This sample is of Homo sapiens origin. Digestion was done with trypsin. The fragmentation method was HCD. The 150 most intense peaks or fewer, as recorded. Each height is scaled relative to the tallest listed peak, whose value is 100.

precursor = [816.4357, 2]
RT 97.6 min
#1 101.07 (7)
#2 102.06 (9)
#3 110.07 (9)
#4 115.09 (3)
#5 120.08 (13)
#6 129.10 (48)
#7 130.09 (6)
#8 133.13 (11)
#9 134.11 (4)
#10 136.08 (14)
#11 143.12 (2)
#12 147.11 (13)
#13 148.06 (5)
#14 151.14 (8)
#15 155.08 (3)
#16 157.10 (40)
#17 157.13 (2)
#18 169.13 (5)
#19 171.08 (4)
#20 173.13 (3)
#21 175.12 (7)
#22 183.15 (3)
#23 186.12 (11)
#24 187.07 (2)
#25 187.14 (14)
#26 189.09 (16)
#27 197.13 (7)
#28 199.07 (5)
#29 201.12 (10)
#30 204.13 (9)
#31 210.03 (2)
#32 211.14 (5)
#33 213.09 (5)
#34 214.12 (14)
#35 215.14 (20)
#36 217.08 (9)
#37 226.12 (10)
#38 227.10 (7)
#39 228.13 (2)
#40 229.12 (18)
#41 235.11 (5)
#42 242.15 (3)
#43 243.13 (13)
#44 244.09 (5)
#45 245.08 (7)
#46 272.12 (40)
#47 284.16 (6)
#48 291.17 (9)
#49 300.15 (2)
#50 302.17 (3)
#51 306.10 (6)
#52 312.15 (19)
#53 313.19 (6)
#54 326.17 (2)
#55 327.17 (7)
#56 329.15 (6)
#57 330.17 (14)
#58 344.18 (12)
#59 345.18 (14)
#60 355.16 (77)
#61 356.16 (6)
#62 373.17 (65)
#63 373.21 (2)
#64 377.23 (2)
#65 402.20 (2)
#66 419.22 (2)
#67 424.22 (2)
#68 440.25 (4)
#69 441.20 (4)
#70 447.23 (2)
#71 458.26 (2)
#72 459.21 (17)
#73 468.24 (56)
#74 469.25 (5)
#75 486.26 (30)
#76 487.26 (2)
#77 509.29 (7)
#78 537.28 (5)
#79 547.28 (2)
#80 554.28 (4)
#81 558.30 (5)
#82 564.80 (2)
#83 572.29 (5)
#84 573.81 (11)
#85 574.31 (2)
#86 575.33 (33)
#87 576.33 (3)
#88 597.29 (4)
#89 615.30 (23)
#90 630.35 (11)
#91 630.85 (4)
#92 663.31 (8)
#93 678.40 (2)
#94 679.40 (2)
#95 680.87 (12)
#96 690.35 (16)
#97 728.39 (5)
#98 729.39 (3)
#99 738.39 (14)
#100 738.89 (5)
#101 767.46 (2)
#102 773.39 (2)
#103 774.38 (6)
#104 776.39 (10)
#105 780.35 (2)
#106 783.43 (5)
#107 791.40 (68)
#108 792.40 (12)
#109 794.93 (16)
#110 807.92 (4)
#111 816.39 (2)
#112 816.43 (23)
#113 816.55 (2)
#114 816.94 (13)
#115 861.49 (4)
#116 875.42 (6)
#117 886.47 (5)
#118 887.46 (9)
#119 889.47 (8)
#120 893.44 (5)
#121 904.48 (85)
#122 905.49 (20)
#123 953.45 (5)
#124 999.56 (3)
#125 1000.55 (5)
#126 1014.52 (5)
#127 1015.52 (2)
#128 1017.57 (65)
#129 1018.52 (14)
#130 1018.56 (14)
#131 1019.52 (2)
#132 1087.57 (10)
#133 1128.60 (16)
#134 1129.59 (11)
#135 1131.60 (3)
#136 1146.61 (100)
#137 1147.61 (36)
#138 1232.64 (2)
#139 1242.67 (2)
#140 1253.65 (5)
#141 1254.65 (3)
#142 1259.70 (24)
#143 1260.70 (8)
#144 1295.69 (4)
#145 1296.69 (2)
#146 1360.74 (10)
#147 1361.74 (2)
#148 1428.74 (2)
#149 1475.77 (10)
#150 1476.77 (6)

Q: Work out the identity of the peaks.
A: 101.07 (imm Q); 102.06 (imm E); 129.10 (a1); 130.09 (y1-NH3); 147.11 (y1); 157.10 (b1); 186.12 (y2-H2O); 187.14 (int(TI-CO)); 189.09 (int(DT-CO)); 197.13 (int(TI-H2O)); 199.07 (int(DT-H2O)); 204.13 (y2); 215.14 (int(TI)); 217.08 (int(DT)); 243.13 (int(IE)); 272.12 (b2); 291.17 (y3); 312.15 (int(DTI-H2O)); 326.17 (int(TIE-H2O)); 330.17 (int(DTI)); 344.18 (int(TIE)); 345.18 (a3); 355.16 (b3-H2O); 356.16 (b3-H2O isotope); 373.17 (b3); 402.20 (y4-NH3); 419.22 (y4); 458.26 (a4); 459.21 (int(DTIE)); 468.24 (b4-H2O); 469.25 (b4-H2O isotope); 486.26 (b4); 487.26 (b4 isotope); 509.29 (y9 2+); 558.30 (y5-NH3); 564.80 (y10-H2O 2+); 573.81 (y10 2+); 574.31 (y10 2+ isotope); 575.33 (y5); 576.33 (y5 isotope); 597.29 (b5-H2O); 615.30 (b5); 630.35 (y11 2+); 630.85 (y11 2+ isotope); 680.87 (y12 2+); 690.35 (y6); 728.39 (b6); 729.39 (b6 isotope); 738.39 (y13 2+); 738.89 (y13 2+ isotope); 773.39 (y7-H2O); 774.38 (y7-NH3); 791.40 (y7); 792.40 (y7 isotope); 807.92 (p-NH3 2+); 816.43 (p 2+); 816.94 (p 2+ isotope); 886.47 (y8-H2O); 887.46 (y8-NH3); 904.48 (y8); 905.49 (y8 isotope); 999.56 (y9-H2O); 1000.55 (y9-NH3); 1017.57 (y9); 1018.56 (y9 isotope); 1128.60 (y10-H2O); 1146.61 (y10); 1147.61 (y10 isotope); 1242.67 (y11-NH3); 1259.70 (y11); 1260.70 (y11 isotope); 1360.74 (y12); 1361.74 (y12 isotope); 1428.74 (b12); 1475.77 (y13); 1476.77 (y13 isotope)

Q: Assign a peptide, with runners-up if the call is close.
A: [Carbamyl]-IDTIEIITDRQSGK
Conf.: confident, 99%

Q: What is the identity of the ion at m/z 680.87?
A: m/z 680.87 = y12 2+; the last 12 residues (TIEIITDRQSGK), charge 2+.

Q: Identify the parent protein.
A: Heterogeneous nuclear ribonucleoproteins A2/B1 (HNRNPA2B1, P22626), residues 138 to 151.

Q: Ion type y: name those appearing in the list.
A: y1, y2, y3, y4, y5, y6, y7, y8, y9, y10, y11, y12 and y13.